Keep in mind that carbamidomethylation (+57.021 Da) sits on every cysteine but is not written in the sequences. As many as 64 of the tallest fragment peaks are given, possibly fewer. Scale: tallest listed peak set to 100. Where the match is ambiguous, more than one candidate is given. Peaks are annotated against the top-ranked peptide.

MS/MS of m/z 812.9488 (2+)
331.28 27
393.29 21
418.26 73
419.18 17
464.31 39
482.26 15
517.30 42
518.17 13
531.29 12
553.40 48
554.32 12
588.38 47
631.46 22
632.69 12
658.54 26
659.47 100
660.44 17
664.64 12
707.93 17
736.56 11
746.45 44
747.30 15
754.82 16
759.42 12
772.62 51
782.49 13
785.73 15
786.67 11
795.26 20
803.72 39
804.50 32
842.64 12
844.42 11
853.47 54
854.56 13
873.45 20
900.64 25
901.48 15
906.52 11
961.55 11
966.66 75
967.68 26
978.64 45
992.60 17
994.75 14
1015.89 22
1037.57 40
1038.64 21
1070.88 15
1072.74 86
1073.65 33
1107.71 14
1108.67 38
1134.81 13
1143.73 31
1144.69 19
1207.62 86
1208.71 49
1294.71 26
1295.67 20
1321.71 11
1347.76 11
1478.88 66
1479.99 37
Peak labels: y3 (331.28), y4 (418.26), y5 (517.30), y6 (588.38), y7 (659.47), y8 (772.62), y10 (900.64), y12 (1072.74), y13 (1143.73), y15++ (658.54), y16++ (707.93), b5 (482.26), b6 (553.40), b9 (782.49), b10 (853.47), b11 (966.66), b12 (1037.57), b13 (1108.67), b14 (1207.62), b15 (1294.71), b17 (1478.88), b4-H2O (393.29), b5-H2O (464.31), b16-H2O (1347.76), precursor-H2O++ (803.72), y4 iso1 (419.18), y5 iso1 (518.17), b6 iso1 (554.32), y7 iso1 (660.44), b10 iso1 (854.56), y10 iso1 (901.48), b11 iso1 (967.68), b12 iso1 (1038.64), y12 iso1 (1073.65), y13 iso1 (1144.69), b14 iso1 (1208.71), b15 iso1 (1295.67), b17 iso1 (1479.99)
ID: [Gln->pyro-Glu]-QVVTAAGDGAIAAVSAIK - very high, 99%
Modifications: cyclisation to pyroglutamate on the N-terminus
Elemental formula: C71H121N19O24
Monoisotopic mass: 1623.8832 Da
Share of listed intensity explained: 76%
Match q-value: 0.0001
Order not shown by the fragments: Q1-V2, T4-A5, G7-D8, A16-I17

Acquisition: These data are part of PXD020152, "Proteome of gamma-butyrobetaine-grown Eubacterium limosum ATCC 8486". The biological source of the sample is Eubacterium limosum. Proteome of Eubacterium limosum grown on gamma-butyrobetaine to identify enzymes for its demethylation. Four biological replicate cultures were analyzed; comparison to lactate-grown cells comes from earlier datasets. Digestion enzyme: trypsin. Instrument for these spectra: Orbitrap Fusion. Fragment masses are of low resolution, good to about 0.5 m/z.